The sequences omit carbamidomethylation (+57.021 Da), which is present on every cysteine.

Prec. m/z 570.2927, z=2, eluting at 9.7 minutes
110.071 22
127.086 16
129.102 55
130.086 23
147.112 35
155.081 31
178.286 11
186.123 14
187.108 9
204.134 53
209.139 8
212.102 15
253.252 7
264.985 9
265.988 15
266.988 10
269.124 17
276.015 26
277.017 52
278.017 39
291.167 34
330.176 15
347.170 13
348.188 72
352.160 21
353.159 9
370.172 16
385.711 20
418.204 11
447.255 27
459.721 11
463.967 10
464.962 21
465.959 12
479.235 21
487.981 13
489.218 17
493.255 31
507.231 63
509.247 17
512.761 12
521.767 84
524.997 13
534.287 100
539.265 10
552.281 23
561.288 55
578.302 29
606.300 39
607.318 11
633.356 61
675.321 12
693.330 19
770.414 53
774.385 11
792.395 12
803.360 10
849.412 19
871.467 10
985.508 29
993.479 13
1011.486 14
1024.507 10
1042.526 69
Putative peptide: PGGGTHVSVGSGK (prob. 99%)
Mass error: -2.0 ppm; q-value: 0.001; Precursor neutral mass: 1138.571 Da; Order not fixed by the main ion series: none
Peaks accounted for: 110.071 -> imm(H), 127.086 -> a2, 129.102 -> y1-H2O, 130.086 -> y1-NH3, 147.112 -> y1, 155.081 -> b2, 186.123 -> y2-H2O, 187.108 -> y2-NH3, 204.134 -> y2, 212.102 -> b3, 269.124 -> b4, 291.167 -> y3, 330.176 -> y4-H2O, 347.170 -> b8²⁺, 348.188 -> y4, 352.160 -> b5-H2O, 353.159 -> internal GGTH, 370.172 -> b5, 385.711 -> y8²⁺, 447.255 -> y5, 459.721 -> b11-H2O²⁺, 479.235 -> a6, 489.218 -> b6-H2O, 493.255 -> y11²⁺, 507.231 -> b6, 512.761 -> y12-H2O²⁺, 521.767 -> y12²⁺, 534.287 -> y6, 561.288 -> parent-H2O²⁺, 578.302 -> a7, 606.300 -> b7, 633.356 -> y7, 675.321 -> b8-H2O, 693.330 -> b8, 770.414 -> y8, 774.385 -> b9-H2O, 792.395 -> b9, 849.412 -> b10, 871.467 -> y9, 985.508 -> y11, 993.479 -> b12, 1024.507 -> y12-H2O, 1042.526 -> y12

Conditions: Organism(s): Arabidopsis thaliana. Recorded for this sample: genotype: PRR9:PRR9-GFP transgenic; material: seedlings; treatment: blue light 40 µmol m-2 s-1; time: 5 h blue light from ZT0 (ZT5); medium: MS medium with 3% sucrose; extract: GFP-Trap immunoprecipitation of PRR9-GFP, on-bead trypsin digest. The digestion used trypsin. Tandem mass spectra were obtained on Orbitrap Fusion Lumos by means of HCD fragmentation.